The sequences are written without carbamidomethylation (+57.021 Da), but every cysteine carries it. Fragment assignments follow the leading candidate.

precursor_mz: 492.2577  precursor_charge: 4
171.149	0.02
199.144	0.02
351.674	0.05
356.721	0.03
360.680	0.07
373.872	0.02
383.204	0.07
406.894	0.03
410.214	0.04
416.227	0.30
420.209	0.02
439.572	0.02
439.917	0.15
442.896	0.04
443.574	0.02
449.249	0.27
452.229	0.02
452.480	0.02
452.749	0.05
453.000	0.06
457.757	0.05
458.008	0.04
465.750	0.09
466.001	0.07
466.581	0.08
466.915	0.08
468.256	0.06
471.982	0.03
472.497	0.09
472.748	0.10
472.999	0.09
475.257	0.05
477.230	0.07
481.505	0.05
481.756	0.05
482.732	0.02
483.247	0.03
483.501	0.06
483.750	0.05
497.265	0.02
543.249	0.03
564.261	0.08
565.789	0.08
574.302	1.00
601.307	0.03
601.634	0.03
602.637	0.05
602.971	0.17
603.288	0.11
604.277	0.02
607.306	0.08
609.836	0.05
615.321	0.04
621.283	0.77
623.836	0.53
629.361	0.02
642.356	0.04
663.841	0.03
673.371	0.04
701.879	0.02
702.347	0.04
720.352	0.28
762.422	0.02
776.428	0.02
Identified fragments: none
Candidate: unidentified
Measured neutral mass: 1965.002 Da

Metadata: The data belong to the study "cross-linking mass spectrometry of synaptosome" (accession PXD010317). The sample was taken from Mus musculus. Sample conditions: run type: fraction series; strain: C57BL/6; material: hippocampus; extract: synaptosome fraction; treatment: DSSO cross-linking; fraction: SCX fraction 18. Proteins were cut into peptides with trypsin. Which instrument and fragmentation? LTQ Orbitrap Elite and CID.